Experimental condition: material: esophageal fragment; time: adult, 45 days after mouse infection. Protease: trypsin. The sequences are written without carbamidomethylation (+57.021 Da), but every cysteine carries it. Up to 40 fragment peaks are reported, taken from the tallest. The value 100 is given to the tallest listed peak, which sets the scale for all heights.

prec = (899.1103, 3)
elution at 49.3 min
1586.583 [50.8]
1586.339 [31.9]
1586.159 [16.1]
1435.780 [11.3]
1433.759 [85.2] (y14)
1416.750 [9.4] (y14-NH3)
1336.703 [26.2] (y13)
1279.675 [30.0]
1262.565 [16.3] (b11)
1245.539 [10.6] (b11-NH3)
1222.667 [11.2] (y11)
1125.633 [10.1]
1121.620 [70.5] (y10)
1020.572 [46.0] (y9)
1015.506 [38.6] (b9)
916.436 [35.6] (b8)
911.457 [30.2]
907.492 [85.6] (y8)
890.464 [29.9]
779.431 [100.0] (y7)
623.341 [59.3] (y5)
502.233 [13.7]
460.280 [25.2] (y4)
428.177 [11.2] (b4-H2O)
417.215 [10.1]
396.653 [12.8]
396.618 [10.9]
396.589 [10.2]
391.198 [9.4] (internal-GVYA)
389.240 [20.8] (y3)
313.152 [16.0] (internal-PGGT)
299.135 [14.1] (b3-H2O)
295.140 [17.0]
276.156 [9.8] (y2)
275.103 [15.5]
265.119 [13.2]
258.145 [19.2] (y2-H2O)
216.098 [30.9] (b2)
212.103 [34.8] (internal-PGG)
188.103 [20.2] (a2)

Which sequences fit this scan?
1) NTTELKNDVCSPGGTTIQGVYALEK | very strong

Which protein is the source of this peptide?
pyrroline-5-carboxylate reductase (G4V8Z5), residues 264 to 288 (shared; other genes: 2).

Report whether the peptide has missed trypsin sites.
Missed after K6; count 1.

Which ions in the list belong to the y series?
y2, y3, y4, y5, y7, y8, y9, y10, y11, y13 and y14.